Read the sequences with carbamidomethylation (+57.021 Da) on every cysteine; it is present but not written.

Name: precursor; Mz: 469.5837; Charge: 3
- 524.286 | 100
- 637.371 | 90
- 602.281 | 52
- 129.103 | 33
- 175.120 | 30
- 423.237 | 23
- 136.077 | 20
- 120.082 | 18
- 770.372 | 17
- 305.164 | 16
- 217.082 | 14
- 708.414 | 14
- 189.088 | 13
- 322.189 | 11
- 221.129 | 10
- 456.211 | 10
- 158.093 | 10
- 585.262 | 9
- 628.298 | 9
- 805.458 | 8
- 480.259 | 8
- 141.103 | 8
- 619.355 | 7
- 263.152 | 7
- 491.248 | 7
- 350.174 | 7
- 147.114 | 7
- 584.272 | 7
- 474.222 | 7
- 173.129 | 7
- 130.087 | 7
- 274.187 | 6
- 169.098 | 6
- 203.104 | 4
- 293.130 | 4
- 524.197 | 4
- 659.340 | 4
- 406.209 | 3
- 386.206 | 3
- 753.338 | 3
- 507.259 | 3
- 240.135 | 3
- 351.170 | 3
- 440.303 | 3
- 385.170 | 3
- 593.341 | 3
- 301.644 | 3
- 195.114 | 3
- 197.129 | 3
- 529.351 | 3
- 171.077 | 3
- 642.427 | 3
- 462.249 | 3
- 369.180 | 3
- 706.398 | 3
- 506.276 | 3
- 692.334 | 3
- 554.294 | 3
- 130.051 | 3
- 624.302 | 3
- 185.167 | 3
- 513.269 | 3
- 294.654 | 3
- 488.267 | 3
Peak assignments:
120.082 immonium F
141.103 int PA-CO
158.093 y_1-NH3
169.098 int PA
175.120 y_1
189.088 a_2
203.104 int TT
217.082 b_2
293.130 b_5-NH3 2+
301.644 b_5 2+
305.164 y_2-NH3
322.189 y_2
350.174 b_6 2+
386.206 int KEQ
406.209 y_3-NH3
423.237 y_3
456.211 b_4-H2O
474.222 b_4
506.276 y_4-H2O
507.259 y_4-NH3
524.286 y_4
584.272 b_5-H2O
602.281 b_5
619.355 y_5-H2O
637.371 y_5
708.414 y_6
753.338 b_7-NH3
770.372 b_7
805.458 y_7
Peptide call: SEKEQPAITTFR
Conf.: 0.99
Modifications: none; Molecular formula: C61H99N17O21; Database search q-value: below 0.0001; Measured neutral mass: 1405.729 Da

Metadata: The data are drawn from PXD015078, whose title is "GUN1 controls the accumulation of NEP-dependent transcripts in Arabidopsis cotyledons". Organism: Arabidopsis thaliana. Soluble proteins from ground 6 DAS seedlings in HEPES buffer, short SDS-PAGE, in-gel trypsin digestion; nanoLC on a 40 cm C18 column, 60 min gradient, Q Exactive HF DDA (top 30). The sample: strain: Col-0; genotype: wild type; material: seedlings (cotyledons); treatment: lincomycin; time: 6 days after sowing; extract: soluble protein fraction. Proteins were subjected to digestion with trypsin.